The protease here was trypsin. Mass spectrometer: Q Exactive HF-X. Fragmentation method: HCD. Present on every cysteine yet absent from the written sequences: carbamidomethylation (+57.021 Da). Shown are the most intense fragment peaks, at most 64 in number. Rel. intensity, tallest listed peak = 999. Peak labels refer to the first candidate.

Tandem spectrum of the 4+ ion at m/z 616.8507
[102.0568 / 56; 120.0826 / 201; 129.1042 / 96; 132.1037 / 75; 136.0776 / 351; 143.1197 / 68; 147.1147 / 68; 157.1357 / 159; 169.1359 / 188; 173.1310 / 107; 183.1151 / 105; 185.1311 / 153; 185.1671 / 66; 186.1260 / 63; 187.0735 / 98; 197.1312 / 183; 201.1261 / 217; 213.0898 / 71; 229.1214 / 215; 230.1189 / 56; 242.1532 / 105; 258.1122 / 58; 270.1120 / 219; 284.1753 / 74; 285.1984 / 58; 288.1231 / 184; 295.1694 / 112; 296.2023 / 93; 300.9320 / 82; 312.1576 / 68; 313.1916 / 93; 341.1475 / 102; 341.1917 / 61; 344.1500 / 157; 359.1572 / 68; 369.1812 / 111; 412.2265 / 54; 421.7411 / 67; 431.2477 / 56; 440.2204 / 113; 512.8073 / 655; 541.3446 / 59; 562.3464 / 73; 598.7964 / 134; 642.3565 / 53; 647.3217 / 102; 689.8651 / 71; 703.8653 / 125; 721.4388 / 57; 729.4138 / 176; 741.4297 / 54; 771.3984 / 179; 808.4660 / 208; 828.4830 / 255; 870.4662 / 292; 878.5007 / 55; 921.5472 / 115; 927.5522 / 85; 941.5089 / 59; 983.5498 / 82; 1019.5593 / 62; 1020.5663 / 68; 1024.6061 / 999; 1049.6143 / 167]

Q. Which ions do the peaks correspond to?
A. 102.0568 immonium E; 120.0826 immonium F; 129.1042 y1-H2O+; 147.1147 y1+; 169.1359 int(VP-CO); 187.0735 int(GE); 197.1312 int(VP); 201.1261 a2+; 229.1214 b2+; 258.1122 int(AGE); 270.1120 int(GET-H2O); 284.1753 y2+; 288.1231 int(GET); 296.2023 int(VPV); 344.1500 b3+; 431.2477 y3+; 512.8073 y9++; 562.3464 y10++; 642.3565 b6+; 729.4138 y6+; 771.3984 b7+; 828.4830 y7+; 870.4662 b8+; 927.5522 y8+; 983.5498 b9+; 1024.6061 y9+

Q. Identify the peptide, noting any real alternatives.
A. LDDVAKEVLAGETVPVVLNAFHK
Conf.: 99%
Probable second peptide in the scan: LAGALSSFLNIK [z=2] - 185.1311 b2+; 242.1532 b3+; 313.1916 b4+; 721.4388 y6+; 808.4660 y7+; 921.5472 y8+; 1049.6143 y10+